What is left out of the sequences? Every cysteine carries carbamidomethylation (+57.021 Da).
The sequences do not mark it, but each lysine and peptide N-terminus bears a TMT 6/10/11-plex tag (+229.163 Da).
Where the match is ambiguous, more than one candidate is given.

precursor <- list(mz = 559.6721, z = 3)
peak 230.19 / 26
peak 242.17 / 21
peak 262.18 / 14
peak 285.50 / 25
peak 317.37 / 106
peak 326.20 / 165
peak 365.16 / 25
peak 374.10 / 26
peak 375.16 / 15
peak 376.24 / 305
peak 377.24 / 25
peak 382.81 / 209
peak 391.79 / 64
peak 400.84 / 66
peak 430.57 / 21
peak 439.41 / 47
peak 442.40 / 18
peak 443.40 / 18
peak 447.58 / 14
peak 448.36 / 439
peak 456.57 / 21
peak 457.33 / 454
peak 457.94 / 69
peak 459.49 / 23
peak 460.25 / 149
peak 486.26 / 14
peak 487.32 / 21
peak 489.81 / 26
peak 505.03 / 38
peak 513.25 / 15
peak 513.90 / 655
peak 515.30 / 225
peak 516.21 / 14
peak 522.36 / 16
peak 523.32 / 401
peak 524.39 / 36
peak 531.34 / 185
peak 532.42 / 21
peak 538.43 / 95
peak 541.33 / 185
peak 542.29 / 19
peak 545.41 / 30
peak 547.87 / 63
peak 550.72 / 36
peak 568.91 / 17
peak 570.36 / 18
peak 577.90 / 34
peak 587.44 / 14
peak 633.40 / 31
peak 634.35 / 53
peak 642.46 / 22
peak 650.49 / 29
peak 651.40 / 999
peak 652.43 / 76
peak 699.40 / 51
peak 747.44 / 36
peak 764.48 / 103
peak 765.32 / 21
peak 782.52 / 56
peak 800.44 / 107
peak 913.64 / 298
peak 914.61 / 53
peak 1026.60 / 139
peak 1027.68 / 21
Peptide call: NILETLLQM(ox)K, 0.99
Mods: oxidation on M9
Intensity explained: 75%
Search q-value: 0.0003
Observed mass: 1675.994 Da
Peak labels: 326.20: y3++, 376.24: y1, 377.24: y1 13C, 382.81: y4++, 391.79: b5-H2O++, 400.84: b5++, 448.36: b6-H2O++, 457.33: b2 or b6++, 489.81: y6++, 513.90: b7++, 523.32: y2, 524.39: y2 13C, 570.36: b3, 577.90: b8++, 633.40: y3-H2O, 634.35: y3-NH3, 642.46: b9-H2O++, 651.40: y3, 652.43: y3 13C, 699.40: b4, 747.44: y4-NH3, 764.48: y4, 765.32: y4 13C, 782.52: b5-H2O, 800.44: b5, 913.64: b6, 914.61: b6 13C, 1026.60: b7, 1027.68: b7 13C

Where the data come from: Organism(s): Homo sapiens. enzyme=trypsin. Fragmentation was carried out by CID, with Orbitrap Fusion Lumos as the instrument. Fragment masses are of low resolution, good to about 0.5 m/z.